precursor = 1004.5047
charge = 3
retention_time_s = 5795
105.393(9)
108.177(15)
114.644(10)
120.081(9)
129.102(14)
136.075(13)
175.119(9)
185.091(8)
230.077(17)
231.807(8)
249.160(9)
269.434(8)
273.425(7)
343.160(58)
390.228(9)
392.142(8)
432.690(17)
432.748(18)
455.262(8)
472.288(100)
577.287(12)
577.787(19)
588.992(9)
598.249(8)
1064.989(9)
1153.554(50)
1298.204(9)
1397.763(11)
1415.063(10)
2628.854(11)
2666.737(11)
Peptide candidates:
#1 NDLVSGIDEFLDQVTVLPPGEWDPSIR (0.60)
Assigned peaks: 120.081 -> imm(F) | 175.119 -> y(1) | 185.091 -> int PS | 230.077 -> b(2) | 343.160 -> b(3) | 455.262 -> y(4)-NH3 | 472.288 -> y(4) | 577.287 -> y(10)(2+) | 1153.554 -> y(10)

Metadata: Sample: Mus musculus. The sample: strain: C57BL/6J; material: hippocampus; time: 7 days after status epilepticus induction. Proteins were proteolysed with trypsin. Analysis was carried out on Q Exactive.